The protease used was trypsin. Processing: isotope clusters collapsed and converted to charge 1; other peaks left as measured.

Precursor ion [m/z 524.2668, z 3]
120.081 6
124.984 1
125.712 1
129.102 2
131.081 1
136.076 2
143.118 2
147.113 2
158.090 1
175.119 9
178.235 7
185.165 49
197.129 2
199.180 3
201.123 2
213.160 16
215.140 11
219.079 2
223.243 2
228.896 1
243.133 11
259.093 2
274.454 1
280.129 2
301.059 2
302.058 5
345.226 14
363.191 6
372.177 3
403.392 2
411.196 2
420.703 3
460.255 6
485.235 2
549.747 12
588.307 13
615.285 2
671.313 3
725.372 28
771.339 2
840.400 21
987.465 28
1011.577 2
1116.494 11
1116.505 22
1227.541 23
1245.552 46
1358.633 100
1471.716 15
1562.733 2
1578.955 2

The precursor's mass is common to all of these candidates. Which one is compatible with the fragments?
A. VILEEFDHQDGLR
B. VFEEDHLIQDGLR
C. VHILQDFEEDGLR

Result: A, VILEEFDHQDGLR. b and y ion matches: 14 for A, 5 for B and 4 for C.

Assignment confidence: confident, 99%
Annotation:
120.081: imm(F)
158.090: y1-17
175.119: y1
185.165: a2
213.160: b2
215.140: LE-28 internal
243.133: LE internal
259.093: EE internal
345.226: y3
363.191: y6^2+
372.177: LEE internal
420.703: y7^2+
460.255: y4
485.235: y8-18^2+
549.747: y9-18^2+
588.307: y5
671.313: y11-17^2+
725.372: y6
840.400: y7
987.465: y8
1116.505: y9
1227.541: y10-18
1245.552: y10
1358.633: y11
1471.716: y12